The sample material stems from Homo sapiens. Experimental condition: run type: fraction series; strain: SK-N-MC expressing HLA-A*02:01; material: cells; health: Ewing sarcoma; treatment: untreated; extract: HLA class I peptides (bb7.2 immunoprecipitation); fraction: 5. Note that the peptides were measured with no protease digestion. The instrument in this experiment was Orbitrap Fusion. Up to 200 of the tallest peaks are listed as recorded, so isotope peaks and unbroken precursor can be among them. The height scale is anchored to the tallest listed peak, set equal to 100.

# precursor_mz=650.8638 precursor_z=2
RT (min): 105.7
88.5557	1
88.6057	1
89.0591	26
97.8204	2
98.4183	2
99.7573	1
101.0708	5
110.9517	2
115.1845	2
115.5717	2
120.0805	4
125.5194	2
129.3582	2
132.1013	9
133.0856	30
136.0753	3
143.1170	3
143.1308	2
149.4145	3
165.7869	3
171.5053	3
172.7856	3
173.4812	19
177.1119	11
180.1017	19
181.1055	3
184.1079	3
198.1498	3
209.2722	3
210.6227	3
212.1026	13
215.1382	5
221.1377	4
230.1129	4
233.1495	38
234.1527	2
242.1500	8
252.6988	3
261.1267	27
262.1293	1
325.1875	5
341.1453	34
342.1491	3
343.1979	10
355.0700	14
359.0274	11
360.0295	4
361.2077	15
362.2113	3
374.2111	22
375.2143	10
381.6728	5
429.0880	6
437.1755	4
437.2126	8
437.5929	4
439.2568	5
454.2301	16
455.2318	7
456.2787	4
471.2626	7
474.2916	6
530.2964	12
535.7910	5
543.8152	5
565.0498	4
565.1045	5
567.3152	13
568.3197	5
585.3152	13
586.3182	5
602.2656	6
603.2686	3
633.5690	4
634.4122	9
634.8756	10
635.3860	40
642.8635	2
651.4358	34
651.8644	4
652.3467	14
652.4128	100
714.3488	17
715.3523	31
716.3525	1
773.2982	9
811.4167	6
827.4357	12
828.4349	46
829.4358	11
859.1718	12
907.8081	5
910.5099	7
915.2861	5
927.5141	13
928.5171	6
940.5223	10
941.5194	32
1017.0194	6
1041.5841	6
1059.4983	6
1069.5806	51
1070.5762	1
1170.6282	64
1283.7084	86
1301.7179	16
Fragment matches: 132.1013 [y(1) +L]; 233.1495 [y(2) +T]; 361.2077 [y(3) +Q]; 474.2916 [y(4) +L]; 927.5141 [y(8)]; 261.1267 [b(2) +IM(ox)]; 374.2111 [b(3) +I]; 471.2626 [b(4) +P]; 714.3488 [b(6) +NE]; 827.4357 [b(7) +I]; 940.5223 [b(8) +L]; 215.1382 [y(2)-H2O]; 343.1979 [y(3)-H2O]; 456.2787 [y(4)-H2O]; 325.1875 [internal-IPN]; 341.1453 [internal-PNE]; 454.2301 [internal-IPNE]; 567.3152 [internal-PNEIL]; 101.0708 [Imm-Q]; 234.1527 [y(2) 13C]; 262.1293 [b(2) 13C]; 342.1491 [internal-PNE 13C]; 362.2113 [y(3) 13C]; 375.2143 [b(3) 13C]; 455.2318 [internal-IPNE 13C]; 568.3197 [internal-PNEIL 13C]; 928.5171 [y(8) 13C]
Proposed peptide: IM(ox)IPNEILQTL
P(correct): 99%
Modifications: oxidation on M2; Monoisotopic mass: 1299.7108 Da; Precursor error: +1.7 ppm; Bond coverage: 8 of 10; Protein's organism: Homo sapiens; Observed mass: 1299.713 Da; Residues whose order the peaks leave open: I1-M2, N5-E6